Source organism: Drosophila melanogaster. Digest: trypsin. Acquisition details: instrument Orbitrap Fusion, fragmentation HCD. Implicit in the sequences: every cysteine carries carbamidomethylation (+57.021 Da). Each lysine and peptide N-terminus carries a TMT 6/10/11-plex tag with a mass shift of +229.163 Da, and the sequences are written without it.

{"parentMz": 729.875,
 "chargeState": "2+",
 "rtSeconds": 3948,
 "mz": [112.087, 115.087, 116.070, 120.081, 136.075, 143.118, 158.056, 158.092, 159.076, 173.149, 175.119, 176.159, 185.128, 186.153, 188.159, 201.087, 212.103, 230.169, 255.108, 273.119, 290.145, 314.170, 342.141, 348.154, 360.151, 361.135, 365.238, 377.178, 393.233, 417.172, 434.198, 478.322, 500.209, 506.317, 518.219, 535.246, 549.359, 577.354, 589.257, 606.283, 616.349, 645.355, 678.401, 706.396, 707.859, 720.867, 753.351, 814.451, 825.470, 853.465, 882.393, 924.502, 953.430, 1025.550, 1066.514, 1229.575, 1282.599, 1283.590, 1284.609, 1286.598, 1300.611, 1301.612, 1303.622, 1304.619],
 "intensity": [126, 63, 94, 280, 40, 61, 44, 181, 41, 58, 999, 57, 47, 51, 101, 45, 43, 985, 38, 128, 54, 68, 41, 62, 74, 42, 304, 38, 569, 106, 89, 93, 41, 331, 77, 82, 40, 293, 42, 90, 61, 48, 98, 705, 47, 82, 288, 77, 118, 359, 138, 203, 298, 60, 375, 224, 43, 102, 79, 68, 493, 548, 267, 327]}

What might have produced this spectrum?
YLAEFATGSDR
Reliability: confident

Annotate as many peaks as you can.
y1 (175.119); y2 (290.145); y3 (377.178); y4 (434.198); y5 (535.246); y6 (606.283); y7 (753.351); y8 (882.393); y9 (953.430); y10 (1066.514); b1 (393.233); b2 (506.317); b3 (577.354); b4 (706.396); b5 (853.465); b6 (924.502); b7 (1025.550); y1-NH3 (158.092); y2-NH3 (273.119); y3-NH3 (360.151); y4-NH3 (417.172); y5-NH3 (518.219); y6-NH3 (589.257); a1 (365.238); a2 (478.322); a3 (549.359); a4 (678.401); a5 (825.470); p-H2O++ (720.867); int TG (159.076); int LA (185.128); int AE (201.087); int LAE (314.170); int AEF (348.154); int TGSD (361.135); imm(R-NH3) (112.087); imm(F) (120.081); imm(Y) (136.075); cleaved tag (230.169)